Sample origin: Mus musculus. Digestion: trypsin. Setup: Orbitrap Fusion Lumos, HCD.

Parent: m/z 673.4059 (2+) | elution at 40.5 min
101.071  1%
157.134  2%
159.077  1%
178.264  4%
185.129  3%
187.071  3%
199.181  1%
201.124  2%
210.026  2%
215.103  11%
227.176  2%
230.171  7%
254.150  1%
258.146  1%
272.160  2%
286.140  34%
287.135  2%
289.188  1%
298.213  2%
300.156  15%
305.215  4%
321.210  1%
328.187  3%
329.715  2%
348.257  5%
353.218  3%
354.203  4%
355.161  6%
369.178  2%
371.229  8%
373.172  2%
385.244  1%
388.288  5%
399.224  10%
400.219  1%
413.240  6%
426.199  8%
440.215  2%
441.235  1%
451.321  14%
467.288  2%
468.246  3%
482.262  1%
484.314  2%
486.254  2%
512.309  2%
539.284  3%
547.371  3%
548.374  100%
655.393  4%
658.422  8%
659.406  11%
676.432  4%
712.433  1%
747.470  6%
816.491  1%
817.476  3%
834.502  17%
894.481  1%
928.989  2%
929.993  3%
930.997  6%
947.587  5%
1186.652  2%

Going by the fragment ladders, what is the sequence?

The 2+ precursor ion, m/z 673.4059, has neutral mass 1344.797 Da.

From a start of water plus a proton (19.018), the y ions read from the C-terminal end:
y1 451.321: +432.303 = K(+304.21)
y2 548.374: +97.053 = P
y3 676.432: +128.058 = Q
y4 747.470: +71.038 = A
y5 834.502: +87.032 = S
y6 947.587: +113.085 = L/I
Step from the last y ion to MH+: 398.22 = an unassigned stretch

In the b series, reading runs from the N-terminus and begins at a proton (1.007):
b2 215.103: +214.096 = tentatively D + V, order unknown
b3 286.140: +71.037 = A
b4 399.224: +113.084 = L/I
b5 512.309: +113.085 = L/I

So far the sequence reads <214.096>ALLSAQPK[TMTpro], with masses in place of the unread parts. L stands for leucine or isoleucine, which have the same mass.

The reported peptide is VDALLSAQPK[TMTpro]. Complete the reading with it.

214.096: VD, 214.095 by calculation
The peptide's calculated mass is 1344.794 Da.

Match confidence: 99%
Peak identities: 451.321 is y1 | 548.374 is y2 | 676.432 is y3 | 747.470 is y4 | 834.502 is y5 | 947.587 is y6 | 215.103 is b2 | 286.140 is b3 | 399.224 is b4 | 512.309 is b5 | 658.422 is y3-H2O | 659.406 is y3-NH3 | 816.491 is y5-H2O | 817.476 is y5-NH3 | 258.146 is a3 | 371.229 is a4 | 484.314 is a5 | 157.134 is AL-CO internal | 159.077 is SA internal | 185.129 is AL internal | 187.071 is DA internal | 199.181 is LL-CO internal | 201.124 is LS internal | 227.176 is LL internal | 254.150 is LSA-H2O internal | 272.160 is LSA internal | 287.135 is SAQ internal | 298.213 is ALL internal | 300.156 is DAL internal | 385.244 is ALLS internal | 400.219 is LSAQ internal | 413.240 is DALL internal | 101.071 is imm Q | 305.215 is tag ion